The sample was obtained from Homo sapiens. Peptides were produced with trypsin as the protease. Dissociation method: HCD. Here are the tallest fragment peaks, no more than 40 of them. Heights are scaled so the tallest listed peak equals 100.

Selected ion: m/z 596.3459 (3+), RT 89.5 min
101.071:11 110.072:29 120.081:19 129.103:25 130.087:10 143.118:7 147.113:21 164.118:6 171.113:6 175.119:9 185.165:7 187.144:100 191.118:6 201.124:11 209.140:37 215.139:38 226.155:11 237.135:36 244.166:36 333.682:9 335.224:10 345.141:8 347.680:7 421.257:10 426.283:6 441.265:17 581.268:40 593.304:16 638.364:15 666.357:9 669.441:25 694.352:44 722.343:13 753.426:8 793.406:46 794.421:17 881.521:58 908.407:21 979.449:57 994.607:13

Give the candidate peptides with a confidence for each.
{"HVTQDIVLPDGRVIPK": 0.99}

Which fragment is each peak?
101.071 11 Imm-Q
110.072 29 Imm-H
120.081 19 n/a
129.103 25 y1-H2O
130.087 10 y1-NH3
143.118 7 n/a
147.113 21 y1
164.118 6 n/a
171.113 6 n/a
175.119 9 n/a
185.165 7 n/a
187.144 100 n/a
191.118 6 n/a
201.124 11 int VT
209.140 37 a2
215.139 38 n/a
226.155 11 y2-H2O
237.135 36 b2
244.166 36 y2
333.682 9 n/a
335.224 10 y6++
345.141 8 int TQD
347.680 7 b6++
421.257 10 n/a
426.283 6 int GRVI
441.265 17 y8++
581.268 40 b5
593.304 16 n/a
638.364 15 int PDGRVI
666.357 9 b12++
669.441 25 y6
694.352 44 b6
722.343 13 n/a
753.426 8 n/a
793.406 46 n/a
794.421 17 n/a
881.521 58 y8
908.407 21 n/a
979.449 57 n/a
994.607 13 y9

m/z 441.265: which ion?
At m/z 441.265 the ion is y8++, which denotes the last 8 residues (PDGRVIPK), charge 2+.

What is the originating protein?
Cytochrome P450 4F2 (CYP4F2, P78329), residues 401 to 416.